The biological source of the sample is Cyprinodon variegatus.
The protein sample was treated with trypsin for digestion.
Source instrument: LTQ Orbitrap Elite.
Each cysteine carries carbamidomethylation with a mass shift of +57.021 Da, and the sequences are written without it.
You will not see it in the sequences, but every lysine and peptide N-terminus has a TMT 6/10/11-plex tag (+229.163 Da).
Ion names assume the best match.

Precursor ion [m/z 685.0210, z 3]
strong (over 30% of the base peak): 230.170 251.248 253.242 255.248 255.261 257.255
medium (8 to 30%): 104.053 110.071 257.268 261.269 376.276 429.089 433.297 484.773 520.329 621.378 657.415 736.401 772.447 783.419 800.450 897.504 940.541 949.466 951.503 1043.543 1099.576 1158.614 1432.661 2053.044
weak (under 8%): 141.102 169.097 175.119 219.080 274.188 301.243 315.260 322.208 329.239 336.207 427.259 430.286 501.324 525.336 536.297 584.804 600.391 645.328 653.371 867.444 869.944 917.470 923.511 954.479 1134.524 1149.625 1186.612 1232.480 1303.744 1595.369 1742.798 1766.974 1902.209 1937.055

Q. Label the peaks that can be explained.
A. [(376.276, "y1"), (433.297, "y2"), (520.329, "y3"), (621.378, "y4"), (736.401, "y5"), (867.444, "y6"), (954.479, "y7"), (329.239, "b1"), (336.207, "b4++"), (800.450, "b5"), (897.504, "b6"), (484.773, "b7++"), (1099.576, "b8"), (1186.612, "b9"), (525.336, "b3-NH3"), (783.419, "b5-NH3"), (951.503, "b7-NH3"), (584.804, "b9-H2O++"), (301.243, "a1"), (1158.614, "a9"), (2053.044, "precursor"), (104.053, "Imm-M"), (230.170, "tag ion")]

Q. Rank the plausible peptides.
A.
  VGREEPAMSMDTSGK (99%)

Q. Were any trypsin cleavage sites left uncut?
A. 1 left uncut: after R3.